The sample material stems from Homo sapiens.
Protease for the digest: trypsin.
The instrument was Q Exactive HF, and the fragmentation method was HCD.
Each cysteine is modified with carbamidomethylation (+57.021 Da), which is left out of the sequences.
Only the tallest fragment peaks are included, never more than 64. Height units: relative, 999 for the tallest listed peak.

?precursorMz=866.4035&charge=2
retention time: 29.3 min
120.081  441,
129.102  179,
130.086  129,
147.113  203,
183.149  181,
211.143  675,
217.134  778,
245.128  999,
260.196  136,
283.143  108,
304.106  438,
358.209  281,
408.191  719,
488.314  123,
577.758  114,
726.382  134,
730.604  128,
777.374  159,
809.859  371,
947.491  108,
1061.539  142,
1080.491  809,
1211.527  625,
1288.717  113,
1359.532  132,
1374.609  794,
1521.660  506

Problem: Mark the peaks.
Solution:
120.081  immonium F
129.102  y1-H2O
130.086  y1-NH3
147.113  y1
183.149  a2
211.143  b2
217.134  internal PF-CO
245.128  internal PF
260.196  y2
358.209  b3
408.191  internal PFY
488.314  y4
777.374  y6
809.859  y13 2+
1080.491  y9
1211.527  y10
1359.532  b11
1374.609  y11
1521.660  y12

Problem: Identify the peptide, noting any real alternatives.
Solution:
#1 IPFYMSTDCEN[+0.9840]LLK | 95%

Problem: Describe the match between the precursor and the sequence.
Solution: Referenced to the computed m/z of 866.4020, the error is +1.7 ppm.

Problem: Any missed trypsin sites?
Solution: Zero.